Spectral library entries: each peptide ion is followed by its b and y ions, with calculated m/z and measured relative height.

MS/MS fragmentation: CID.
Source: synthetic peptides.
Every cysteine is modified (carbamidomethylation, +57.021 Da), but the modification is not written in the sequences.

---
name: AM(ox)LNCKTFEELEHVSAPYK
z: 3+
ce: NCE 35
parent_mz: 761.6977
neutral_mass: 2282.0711
mass_to_charge: [219.080,239.637,283.153,310.176,332.164,401.216,407.229,418.194,446.207,478.266,491.728,522.280,556.249,565.298,586.801,606.237,620.770,651.322,664.366,677.312,734.332,741.834,775.380,801.425,810.363,835.380,839.428,859.897,903.413,919.443,930.468,938.932,976.465,982.448,987.458,1033.007,1043.552,1068.990,1106.524,1111.491,1172.595,1240.534,1301.637,1353.618,1482.660,1549.753,1805.820]
y: [2,1,5,7,8,38,61,5,7,31,4,15,18,80,22,12,34,17,58,22,87,50,8,69,47,9,17,78,35,39,93,58,44,16,35,100,33,24,5,13,10,10,3,6,14,2,1]
ann: ["b2","y4++","y5++","y2","b3","y7++","y3","b7++","b4","y4","b8++","y9++","b9++","y5","y10++","b5","b10++","y11++","y6","b11++","b6","b12++","y13++","y7","b13++","b7","y14++","b14++","b15++","y15++","y8","b16++","y16++","b8","b17++","y17++","y9","b18++","y18++","b9","y10","b10","y11","b11","b12","y13","b15"]

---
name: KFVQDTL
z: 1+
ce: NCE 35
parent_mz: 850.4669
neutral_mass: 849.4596
mass_to_charge: [276.171,348.177,375.239,476.235,503.298,575.304,618.325,719.372,722.372]
y: [2,1,20,19,11,17,100,66,15]
ann: ["b2","y3","b3","y4","b4","y5","b5","b6","y6"]

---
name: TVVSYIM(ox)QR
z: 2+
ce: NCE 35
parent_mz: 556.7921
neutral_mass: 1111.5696
mass_to_charge: [175.119,201.123,282.152,300.192,303.178,363.684,387.224,407.200,450.213,456.734,506.268,550.287,563.297,663.371,726.360,810.407,813.392,912.461,938.465]
y: [1,22,1,14,7,3,6,1,18,100,1,1,18,6,18,3,52,54,2]
ann: ["y1","b2","y4++","b3","y2","y5++","b4","y6++","y3","y7++","y8++","b5","y4","b6","y5","b7","y6","y7","b8"]

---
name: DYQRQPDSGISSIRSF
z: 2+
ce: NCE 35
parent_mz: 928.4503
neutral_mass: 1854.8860
mass_to_charge: [279.098,407.156,409.219,477.256,522.303,524.228,563.257,580.770,583.296,609.336,624.286,647.325,667.802,691.316,696.367,724.344,725.376,788.369,789.405,802.395,809.452,845.911,866.473,870.937,903.396,953.505,990.428,1047.449,1068.532,1160.533,1165.585,1247.565,1293.643,1334.597,1447.681,1449.745]
y: [1,1,1,1,1,1,5,1,1,2,1,1,1,4,3,1,2,14,5,7,1,5,2,100,51,65,1,1,1,3,14,1,4,1,1,1]
ann: ["b2","b3","y3","y9++","y4","b9++","b4","b10++","y11++","y5","b11++","y12++","b12++","b5","y6","b13++","y13++","b6","y14++","b14++","y7","b15++","y8","y15++","b7","y9","b8","b9","y10","b10","y11","b11","y12","b12","b13","y13"]

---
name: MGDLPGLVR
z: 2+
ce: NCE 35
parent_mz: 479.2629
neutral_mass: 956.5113
mass_to_charge: [175.119,189.069,271.176,274.187,304.096,327.719,385.232,387.271,413.743,417.180,444.293,514.233,541.346,571.254,654.430,684.339,769.457,783.407,826.478]
y: [1,3,1,4,22,1,1,1,1,33,5,2,100,1,8,2,10,2,15]
ann: ["y1","b2","y5++","y2","b3","y6++","y7++","y3","y8++","b4","y4","b5","y5","b6","y6","b7","y7","b8","y8"]

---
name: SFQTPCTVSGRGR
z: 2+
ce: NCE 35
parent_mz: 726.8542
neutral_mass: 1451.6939
mass_to_charge: [232.140,235.108,316.185,363.166,366.709,388.242,445.263,464.214,495.251,532.295,545.775,561.267,609.804,611.288,631.363,683.338,721.297,732.411,822.345,892.442,921.413,989.495,1008.445,1065.467,1090.542,1218.601,1221.568,1278.590]
y: [11,12,5,16,5,3,12,30,100,22,58,4,30,17,17,37,1,3,2,8,5,69,11,1,20,4,19,23]
ann: ["y2","b2","y6++","b3","y7++","y3","y4","b4","y9++","y5","y10++","b5","y11++","b11++","y6","y12++","b6","y7","b7","y8","b8","y9","b9","b10","y10","y11","b11","b12"]

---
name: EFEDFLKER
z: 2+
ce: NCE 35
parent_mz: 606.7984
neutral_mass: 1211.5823
mass_to_charge: [175.119,273.174,277.118,304.162,346.708,404.222,406.161,432.257,455.221,468.743,519.743,521.188,542.277,545.341,668.256,692.409,781.340,807.436,909.435,936.479,1038.478,1083.547]
y: [11,1,16,46,54,35,4,72,1,40,1,12,90,67,9,100,11,82,4,75,16,5]
ann: ["y1","y4++","b2","y2","y5++","y6++","b3","y3","b7++","y7++","b8++","b4","y8++","y4","b5","y5","b6","y6","b7","y7","b8","y8"]

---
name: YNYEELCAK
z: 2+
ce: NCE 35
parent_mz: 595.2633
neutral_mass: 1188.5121
mass_to_charge: [218.150,246.136,278.114,375.179,378.181,441.177,456.710,491.265,513.732,570.219,620.307,699.262,749.350,812.346,912.413,972.377,1026.456,1043.414]
y: [3,1,39,1,18,13,9,19,2,9,33,5,44,5,100,2,9,4]
ann: ["y2","y4++","b2","y6++","y3","b3","y7++","y4","y8++","b4","y5","b5","y6","b6","y7","b7","y8","b8"]

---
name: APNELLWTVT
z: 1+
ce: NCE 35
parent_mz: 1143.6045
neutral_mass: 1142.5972
mass_to_charge: [412.183,506.261,525.267,619.345,638.351,732.429,824.430,861.472,925.478,975.515,1024.546,1072.567]
y: [2,1,9,1,33,1,71,1,39,1,100,1]
ann: ["b4","y4","b5","y5","b6","y6","b7","y7","b8","y8","b9","y9"]

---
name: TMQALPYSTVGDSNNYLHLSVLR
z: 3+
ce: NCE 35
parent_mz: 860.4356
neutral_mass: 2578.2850
mass_to_charge: [288.203,361.154,387.271,419.269,432.191,474.303,545.275,557.822,587.388,614.844,642.328,658.359,715.873,724.446,744.384,793.918,805.391,837.531,844.442,887.958,892.423,969.489,1000.594,1053.502,1074.558,1092.539,1097.018,1110.076,1114.637,1146.552,1149.561,1174.106,1239.626,1264.588,1315.712,1351.620,1430.739,1487.760,1579.706]
y: [1,9,1,1,17,2,49,1,1,1,2,4,2,2,13,9,2,1,9,12,1,11,3,1,89,1,1,100,1,1,1,82,1,1,2,1,1,1,1]
ann: ["y2","b3","y3","y7++","b4","y4","b5","y9++","y5","y10++","b6","y11++","y12++","y6","y13++","y14++","b7","y7","y15++","y16++","b8","y17++","y8","b19++","y19++","b10","b20++","y20++","y9","b21++","b11","y21++","y22++","b12","y11","b13","y12","y13","b15"]

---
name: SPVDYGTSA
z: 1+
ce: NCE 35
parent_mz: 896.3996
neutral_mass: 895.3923
mass_to_charge: [278.135,284.160,335.156,399.187,498.219,562.251,613.246,619.272,712.315,720.320,807.352,809.368]
y: [1,4,1,26,21,72,24,28,6,100,76,4]
ann: ["y3","b3","y4","b4","y5","b5","y6","b6","y7","b7","b8","y8"]

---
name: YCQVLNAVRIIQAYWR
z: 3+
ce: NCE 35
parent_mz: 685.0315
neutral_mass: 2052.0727
mass_to_charge: [298.153,324.101,361.198,362.182,418.724,452.160,475.266,524.262,551.228,552.785,553.317,595.299,602.851,609.327,638.370,664.312,665.869,695.391,723.357,729.898,751.933,765.417,778.355,801.467,836.441,846.948,849.392,865.497,939.988,945.512,948.461,949.525,1104.562,1105.626,1204.695,1217.646,1330.730]
y: [1,10,2,1,1,4,1,5,8,21,21,16,6,17,5,4,13,16,19,4,32,5,1,30,4,3,2,100,1,6,1,4,1,1,1,1,1]
ann: ["y4++","b2","y2","y5++","y6++","b3","y7++","y3","b4","b9++","y8++","y4","y9++","b10++","y10++","b5","b11++","y11++","y5","b12++","y12++","b13++","b6","y13++","y6","b14++","b7","y14++","b15++","y15++","b8","y7","b9","y8","y9","b10","b11"]

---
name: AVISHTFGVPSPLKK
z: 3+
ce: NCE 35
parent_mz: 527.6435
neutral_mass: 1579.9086
mass_to_charge: [171.113,243.176,275.208,284.197,305.171,335.218,371.229,378.706,384.753,388.292,407.216,413.263,456.751,485.345,505.277,508.288,537.321,548.793,572.377,597.319,605.851,609.336,649.367,653.861,669.429,705.909,717.909,755.443,756.404,768.498,813.425,825.519,912.494,972.588,1009.547,1073.635,1096.579,1210.694,1306.715]
y: [4,1,1,1,1,31,1,1,2,1,4,1,6,8,4,2,1,1,3,1,5,1,23,1,48,100,3,3,2,1,17,4,17,1,1,1,1,1,1]
ann: ["b2","y4++","y2","b3","b6++","y6++","b4","b7++","y7++","y3","b8++","y8++","b9++","y4","b10++","b5","y10++","b11++","y5","b12++","y11++","b6","y12++","b13++","y6","y13++","b14++","y14++","b7","y7","b8","y8","b9","y9","b10","y10","b11","y11","b13"]

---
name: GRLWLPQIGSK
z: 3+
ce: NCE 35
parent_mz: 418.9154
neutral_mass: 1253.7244
mass_to_charge: [146.087,147.113,164.111,202.629,214.130,234.145,257.150,291.166,313.692,315.184,327.214,362.219,371.727,404.250,426.248,482.790,511.301,513.293,521.308,532.309,554.817,599.359,626.377,629.362,723.430,742.446,851.489]
y: [1,1,1,1,1,1,2,16,100,93,2,9,3,13,6,12,2,12,2,6,2,2,49,82,1,1,1]
ann: ["y3++","y1","b3++","y4++","b2","y2","b4++","y3","b5++","y6++","b3","b6++","y7++","y4","b7++","b8++","b9++","b4","y9++","y5","b10++","y10++","b5","y6","b6","y7","b7"]